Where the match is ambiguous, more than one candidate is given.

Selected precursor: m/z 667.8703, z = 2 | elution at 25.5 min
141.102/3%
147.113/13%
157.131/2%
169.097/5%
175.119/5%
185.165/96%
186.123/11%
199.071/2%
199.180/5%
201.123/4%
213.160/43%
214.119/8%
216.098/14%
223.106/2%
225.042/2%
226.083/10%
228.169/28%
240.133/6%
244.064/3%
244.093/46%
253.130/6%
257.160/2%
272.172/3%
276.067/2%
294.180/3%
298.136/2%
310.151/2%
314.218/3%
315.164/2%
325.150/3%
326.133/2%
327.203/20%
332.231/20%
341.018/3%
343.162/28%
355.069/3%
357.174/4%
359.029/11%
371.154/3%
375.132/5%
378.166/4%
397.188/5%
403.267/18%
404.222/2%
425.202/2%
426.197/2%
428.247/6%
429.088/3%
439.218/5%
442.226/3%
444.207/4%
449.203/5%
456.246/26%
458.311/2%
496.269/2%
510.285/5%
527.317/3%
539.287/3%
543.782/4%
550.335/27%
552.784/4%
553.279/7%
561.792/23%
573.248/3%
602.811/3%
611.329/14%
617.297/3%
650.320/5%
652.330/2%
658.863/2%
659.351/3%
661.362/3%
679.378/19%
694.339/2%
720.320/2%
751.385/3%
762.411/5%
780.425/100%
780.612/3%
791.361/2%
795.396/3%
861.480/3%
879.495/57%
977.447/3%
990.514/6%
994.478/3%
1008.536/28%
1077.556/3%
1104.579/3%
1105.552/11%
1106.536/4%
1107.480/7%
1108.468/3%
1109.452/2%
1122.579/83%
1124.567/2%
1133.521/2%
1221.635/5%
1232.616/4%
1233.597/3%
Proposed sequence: LVNEVTEFAK(cam)K
Posterior probability: 90%
Could also be: none found
PTMs: carbamidomethylation on K10 | Elemental formula: C60H99N15O19 | Cleavages seen: 10 of 10 | Measured neutral mass: 1333.726 Da
Peak annotations: y1 = 147.113 | a2 = 185.165 | internal-VN-CO = 186.123 | internal-VT = 201.123 | b2 = 213.160 | internal-VN = 214.119 | internal-NE-CO = 216.098 | internal-NE-H2O = 226.083 | internal-NE = 244.093 | internal-AK(cam) = 257.160 | y2-H2O = 314.218 | internal-VNE-H2O = 325.150 | b3 = 327.203 | y2 = 332.231 | internal-VNE = 343.162 | internal-TEF = 378.166 | y3 = 403.267 | a4 = 428.247 | b4-NH3 = 439.218 | internal-NEVT = 444.207 | internal-TEFA = 449.203 | b4 = 456.246 | y4 = 550.335 | y9-H2O²⁺ = 552.784 | y9-NH3²⁺ = 553.279 | y9²⁺ = 561.792 | y10-NH3²⁺ = 602.811 | y10²⁺ = 611.329 | prec-H2O²⁺ = 658.863 | prec-NH3²⁺ = 659.351 | y5-H2O = 661.362 | y5 = 679.378 | y6-H2O = 762.411 | y6 = 780.425 | y7-H2O = 861.480 | y7 = 879.495 | y8 = 1008.536 | y9-H2O = 1104.579 | y9-NH3 = 1105.552 | y9 = 1122.579

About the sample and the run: This sample is of Equus caballus origin. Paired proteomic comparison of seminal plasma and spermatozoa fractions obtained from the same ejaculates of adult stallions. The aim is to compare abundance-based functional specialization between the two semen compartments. Ejaculates separated into seminal plasma and sperm pellet; proteins digested and analysed by Vanquish nanoLC with Orbitrap Exploris 240 in DDA mode; Sequest HT search against horse UniProt proteome, 1% FDR. Sample details: material: seminal plasma. The digest was prepared with trypsin. Spectra were acquired by HCD fragmentation.